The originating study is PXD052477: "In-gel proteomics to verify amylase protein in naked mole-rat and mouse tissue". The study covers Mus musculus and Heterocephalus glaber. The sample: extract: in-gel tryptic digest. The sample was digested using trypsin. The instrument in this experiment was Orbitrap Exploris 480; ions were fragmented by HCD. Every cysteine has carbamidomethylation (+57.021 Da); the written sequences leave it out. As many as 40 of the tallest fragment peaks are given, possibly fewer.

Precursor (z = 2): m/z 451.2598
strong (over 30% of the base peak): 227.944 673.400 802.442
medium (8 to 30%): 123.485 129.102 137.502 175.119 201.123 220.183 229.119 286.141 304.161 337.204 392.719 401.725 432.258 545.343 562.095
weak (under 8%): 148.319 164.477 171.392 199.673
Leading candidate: VEGALKER
Assignment confidence: near certain, 99%
Modifications: none; Formula: C38H68N12O13; Precursor error: +2.4 ppm; Share of listed intensity explained: 65%; Bond coverage: 7 of 7; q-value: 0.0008; Specificity: one end was not made by the enzyme
Ion assignments:
y1: 175.12
a2: 201.12
b2: 229.12
b3: 286.14
y2: 304.16
y6++: 337.20
y7-H2O++: 392.72
y7++: 401.73
y3: 432.26
y4: 545.34
y6: 673.40
y7: 802.44